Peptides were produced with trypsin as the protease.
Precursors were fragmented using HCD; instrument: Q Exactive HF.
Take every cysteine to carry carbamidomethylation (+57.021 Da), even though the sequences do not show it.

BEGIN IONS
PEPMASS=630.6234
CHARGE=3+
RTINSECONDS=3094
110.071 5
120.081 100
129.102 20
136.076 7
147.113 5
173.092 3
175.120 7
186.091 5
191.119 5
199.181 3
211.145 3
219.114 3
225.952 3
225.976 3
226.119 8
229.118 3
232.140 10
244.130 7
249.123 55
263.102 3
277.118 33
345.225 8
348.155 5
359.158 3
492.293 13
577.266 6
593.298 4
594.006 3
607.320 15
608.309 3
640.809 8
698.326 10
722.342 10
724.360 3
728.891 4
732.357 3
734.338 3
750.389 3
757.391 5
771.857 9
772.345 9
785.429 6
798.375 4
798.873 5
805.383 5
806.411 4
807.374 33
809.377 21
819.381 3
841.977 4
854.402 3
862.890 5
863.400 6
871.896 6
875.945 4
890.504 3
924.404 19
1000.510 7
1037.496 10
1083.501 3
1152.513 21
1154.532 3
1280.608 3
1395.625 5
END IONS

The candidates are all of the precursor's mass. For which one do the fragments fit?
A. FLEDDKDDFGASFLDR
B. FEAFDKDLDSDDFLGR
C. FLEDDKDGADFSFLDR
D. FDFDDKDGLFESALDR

Answer: B (FEAFDKDLDSDDFLGR).

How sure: 0.99
Matched peaks: imm. F at 120.081 | y1+ at 175.120 | internal AF-CO at 191.119 | internal AF at 219.114 | internal DL at 229.118 | y2+ at 232.140 | internal DK at 244.130 | a2+ at 249.123 | internal FD at 263.102 | b2+ at 277.118 | y3+ at 345.225 | b3+ at 348.155 | internal DKD at 359.158 | y4+ at 492.293 | y5+ at 607.320 | y11++ at 640.809 | y12++ at 698.326 | y6+ at 722.342 | y13++ at 771.857 | y14-H2O++ at 798.375 | y14-H2O++ iso1 at 798.873 | y14++ at 807.374 | y7+ at 809.377 | y15-H2O++ at 862.890 | y15++ at 871.896 | y8+ at 924.404 | y9+ at 1037.496 | y10+ at 1152.513 | y11+ at 1280.608 | y12+ at 1395.625